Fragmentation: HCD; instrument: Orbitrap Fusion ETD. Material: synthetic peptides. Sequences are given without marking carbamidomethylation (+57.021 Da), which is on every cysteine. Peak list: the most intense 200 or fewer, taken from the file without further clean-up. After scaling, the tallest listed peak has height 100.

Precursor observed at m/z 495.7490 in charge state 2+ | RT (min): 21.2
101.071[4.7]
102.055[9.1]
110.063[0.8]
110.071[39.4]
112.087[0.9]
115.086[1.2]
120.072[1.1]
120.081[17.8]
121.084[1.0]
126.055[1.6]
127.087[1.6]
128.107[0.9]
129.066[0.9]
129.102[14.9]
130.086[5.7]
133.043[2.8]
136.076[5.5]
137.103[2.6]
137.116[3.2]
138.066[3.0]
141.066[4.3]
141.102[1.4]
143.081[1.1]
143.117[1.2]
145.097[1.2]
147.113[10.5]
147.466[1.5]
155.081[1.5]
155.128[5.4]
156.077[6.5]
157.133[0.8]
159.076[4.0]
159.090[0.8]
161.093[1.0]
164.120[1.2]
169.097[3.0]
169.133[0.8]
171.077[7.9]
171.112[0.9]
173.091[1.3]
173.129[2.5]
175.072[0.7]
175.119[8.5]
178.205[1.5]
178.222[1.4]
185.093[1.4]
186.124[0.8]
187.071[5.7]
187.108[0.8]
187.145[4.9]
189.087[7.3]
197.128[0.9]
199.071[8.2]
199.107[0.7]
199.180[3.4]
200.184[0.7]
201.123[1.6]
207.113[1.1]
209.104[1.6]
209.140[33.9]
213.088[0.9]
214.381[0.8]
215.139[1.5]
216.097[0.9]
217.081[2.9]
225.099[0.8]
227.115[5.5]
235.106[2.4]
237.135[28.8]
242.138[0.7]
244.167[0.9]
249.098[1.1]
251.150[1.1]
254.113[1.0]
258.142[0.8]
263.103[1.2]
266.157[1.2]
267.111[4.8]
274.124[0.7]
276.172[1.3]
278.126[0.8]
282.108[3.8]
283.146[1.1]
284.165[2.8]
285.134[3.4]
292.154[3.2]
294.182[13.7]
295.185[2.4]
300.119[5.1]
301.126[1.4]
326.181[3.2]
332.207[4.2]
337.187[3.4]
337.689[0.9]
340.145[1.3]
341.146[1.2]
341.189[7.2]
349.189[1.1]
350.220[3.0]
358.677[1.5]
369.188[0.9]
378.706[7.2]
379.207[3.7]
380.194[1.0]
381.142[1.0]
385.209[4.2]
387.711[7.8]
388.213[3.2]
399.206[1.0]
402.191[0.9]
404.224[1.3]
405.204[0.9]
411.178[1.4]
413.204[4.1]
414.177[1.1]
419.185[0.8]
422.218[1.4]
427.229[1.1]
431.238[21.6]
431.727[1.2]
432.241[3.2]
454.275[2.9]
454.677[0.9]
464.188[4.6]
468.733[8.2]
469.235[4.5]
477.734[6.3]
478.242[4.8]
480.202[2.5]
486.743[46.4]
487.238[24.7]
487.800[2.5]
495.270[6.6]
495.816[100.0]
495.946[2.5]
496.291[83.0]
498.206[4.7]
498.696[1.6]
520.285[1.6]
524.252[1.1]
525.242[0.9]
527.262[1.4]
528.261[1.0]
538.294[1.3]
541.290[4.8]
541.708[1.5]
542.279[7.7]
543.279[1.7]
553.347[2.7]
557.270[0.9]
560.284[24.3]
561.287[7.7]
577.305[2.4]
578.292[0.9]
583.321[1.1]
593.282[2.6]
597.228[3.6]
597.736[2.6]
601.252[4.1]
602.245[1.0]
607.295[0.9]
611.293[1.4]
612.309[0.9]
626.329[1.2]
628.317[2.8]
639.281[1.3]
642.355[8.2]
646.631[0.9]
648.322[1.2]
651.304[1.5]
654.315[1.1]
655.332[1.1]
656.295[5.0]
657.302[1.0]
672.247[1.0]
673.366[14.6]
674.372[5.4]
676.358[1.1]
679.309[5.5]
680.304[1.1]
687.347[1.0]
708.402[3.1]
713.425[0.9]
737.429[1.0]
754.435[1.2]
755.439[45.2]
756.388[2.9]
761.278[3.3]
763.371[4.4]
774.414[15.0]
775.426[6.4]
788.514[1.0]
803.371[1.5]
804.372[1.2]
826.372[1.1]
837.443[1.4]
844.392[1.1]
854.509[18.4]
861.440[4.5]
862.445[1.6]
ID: ESTLEHFK
Conf.: confident
Modified residues: none | Formula: C44H67N11O15 | Share of listed intensity explained: 38% | Bonds covered: 7 of 7 | Termini: one end was not made by the enzyme
Fragment ions:
mz,ion
147.113,y1
294.182,y2
431.238,y3
560.284,y4
673.366,y5
337.187,y5^2
774.414,y6
387.711,y6^2
861.440,y7
217.081,b2
844.392,b7
129.102,y1-H2O
130.086,y1-NH3
276.172,y2-H2O
542.279,y4-H2O
378.706,y6-H2O^2
422.218,y7-H2O^2
199.071,b2-H2O
300.119,b3-H2O
413.204,b4-H2O
679.309,b6-H2O
826.372,b7-H2O
102.055,a1
189.087,a2
486.743,precursor-H2O^2
487.238,precursor-NH3^2
187.145,int TL-CO
197.128,int TL-H2O
215.139,int TL
249.098,int EH-H2O
267.111,int EH
285.134,int HF
380.194,int LEH
414.177,int EHF
527.262,int LEHF
110.071,H immonium
120.081,F immonium
121.084,F immonium isotope
295.185,y2 isotope
301.126,b3-H2O isotope
337.689,y5^2 isotope
379.207,y6-H2O^2 isotope
388.213,y6^2 isotope
432.241,y3 isotope
528.261,int LEHF isotope
543.279,y4-H2O isotope
561.287,y4 isotope
674.372,y5 isotope
680.304,b6-H2O isotope
775.426,y6 isotope
862.445,y7 isotope